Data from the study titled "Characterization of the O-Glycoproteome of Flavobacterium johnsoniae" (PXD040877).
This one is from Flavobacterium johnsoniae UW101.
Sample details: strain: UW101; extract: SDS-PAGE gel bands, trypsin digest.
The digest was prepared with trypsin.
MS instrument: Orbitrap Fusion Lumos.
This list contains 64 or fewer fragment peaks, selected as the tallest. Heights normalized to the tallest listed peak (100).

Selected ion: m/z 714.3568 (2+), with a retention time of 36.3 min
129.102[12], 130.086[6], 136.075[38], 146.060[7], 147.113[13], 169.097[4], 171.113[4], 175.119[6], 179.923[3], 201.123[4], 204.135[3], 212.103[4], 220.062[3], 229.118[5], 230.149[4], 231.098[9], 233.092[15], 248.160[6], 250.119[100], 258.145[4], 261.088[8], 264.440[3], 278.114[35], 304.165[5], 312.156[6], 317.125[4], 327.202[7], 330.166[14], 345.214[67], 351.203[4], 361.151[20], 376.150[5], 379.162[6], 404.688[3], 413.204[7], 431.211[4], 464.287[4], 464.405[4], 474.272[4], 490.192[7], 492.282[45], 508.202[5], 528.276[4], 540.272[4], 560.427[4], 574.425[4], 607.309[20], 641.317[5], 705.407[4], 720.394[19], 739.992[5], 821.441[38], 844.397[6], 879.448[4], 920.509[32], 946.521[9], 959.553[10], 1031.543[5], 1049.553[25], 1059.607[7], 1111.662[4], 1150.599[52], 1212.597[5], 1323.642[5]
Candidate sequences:
#1 NYTEVTIDFPTK - 0.99
Elemental formula: C65H98N14O22 | Share of listed intensity explained: 78% | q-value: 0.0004 | Protein: Hypothetical lipoprotein (Fjoh_5006, A5F9W8) | Protein's organism: Flavobacterium johnsoniae | Neutral mass: 1426.699 Da | Cleavage: one end was not made by the enzyme
Labelled peaks:
- a2+, 250.119
- y3+, 345.214
- y10+, 1150.599
- y4+, 492.282
- imm Y, 136.075
- y7+, 821.441
- b2+, 278.114
- y8+, 920.509
- y9+, 1049.553
- y5+, 607.309
- b3-H2O+, 361.151
- y6+, 720.394
- internal TEV, 330.166
- y1+, 147.113
- y1-H2O+, 129.102
- internal TE, 231.098
- b2-NH3+, 261.088
- b4-H2O+, 490.192
- y3-H2O+, 327.202
- b3+, 379.162
- internal TEV-H2O, 312.156
- y1-NH3+, 130.086
- y2+, 248.160
- y9-H2O+, 1031.543
- internal EV, 229.118
- b4+, 508.202
- y4-H2O+, 474.272
- internal TEVT, 431.211
- y2-H2O+, 230.149
- internal VT, 201.123